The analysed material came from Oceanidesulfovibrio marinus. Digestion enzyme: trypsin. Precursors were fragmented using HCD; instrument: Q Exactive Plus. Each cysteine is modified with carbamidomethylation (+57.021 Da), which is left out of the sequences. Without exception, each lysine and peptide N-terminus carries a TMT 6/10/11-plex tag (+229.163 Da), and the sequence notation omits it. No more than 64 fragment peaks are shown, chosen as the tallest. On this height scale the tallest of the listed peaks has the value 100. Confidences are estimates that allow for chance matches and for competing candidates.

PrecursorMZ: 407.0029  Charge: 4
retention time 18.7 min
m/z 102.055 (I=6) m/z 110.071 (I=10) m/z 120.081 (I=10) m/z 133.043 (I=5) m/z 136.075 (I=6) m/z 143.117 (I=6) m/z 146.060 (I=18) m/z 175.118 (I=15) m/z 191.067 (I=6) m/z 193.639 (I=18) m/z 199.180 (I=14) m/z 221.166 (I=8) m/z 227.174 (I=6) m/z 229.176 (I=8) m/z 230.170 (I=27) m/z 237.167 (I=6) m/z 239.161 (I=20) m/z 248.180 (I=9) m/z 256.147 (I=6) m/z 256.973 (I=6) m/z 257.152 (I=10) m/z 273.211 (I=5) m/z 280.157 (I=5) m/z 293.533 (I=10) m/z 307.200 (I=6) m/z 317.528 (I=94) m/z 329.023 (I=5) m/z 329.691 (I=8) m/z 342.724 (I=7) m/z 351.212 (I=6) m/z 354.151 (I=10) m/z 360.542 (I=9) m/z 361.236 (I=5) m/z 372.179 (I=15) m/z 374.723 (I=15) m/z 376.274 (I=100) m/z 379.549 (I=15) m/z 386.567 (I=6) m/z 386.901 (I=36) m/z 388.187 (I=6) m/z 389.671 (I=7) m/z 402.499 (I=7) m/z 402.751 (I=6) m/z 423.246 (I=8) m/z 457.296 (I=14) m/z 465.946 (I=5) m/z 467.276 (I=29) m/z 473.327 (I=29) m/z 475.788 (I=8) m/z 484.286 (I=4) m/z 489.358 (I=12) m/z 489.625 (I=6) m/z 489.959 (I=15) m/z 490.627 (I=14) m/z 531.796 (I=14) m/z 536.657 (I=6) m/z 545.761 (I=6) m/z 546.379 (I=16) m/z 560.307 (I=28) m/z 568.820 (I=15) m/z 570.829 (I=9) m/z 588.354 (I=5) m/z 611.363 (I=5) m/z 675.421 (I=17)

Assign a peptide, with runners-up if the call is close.
RVPRPDEGLK
Match confidence: 98%
Runners-up: nothing close

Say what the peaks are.
102.06 is imm(E) | 193.64 is b1^2 | 230.17 is intact tag | 317.53 is b6^3 | 351.21 is int PRP | 360.54 is b7^3 | 361.24 is b4-NH3^2 | 376.27 is y1 | 379.55 is b8^3 | 402.50 is p-H2O^4 | 402.75 is p-H2O^4 iso1 | 467.28 is b6-NH3^2 | 475.79 is b6^2 | 489.36 is y2 | 531.80 is b7-NH3^2 | 546.38 is y3 | 560.31 is b8-NH3^2 | 568.82 is b8^2 | 570.83 is y8^2 | 611.36 is y9-H2O^2 | 675.42 is y4

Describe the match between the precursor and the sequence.
Since the calculated m/z is 407.0029, the error works out to -0.1 ppm.

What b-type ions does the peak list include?
b1, b6, b7 and b8.

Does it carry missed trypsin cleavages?
Cleavage did not occur after R1; the total is 1.

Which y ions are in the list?
y1, y2, y3, y4 and y8.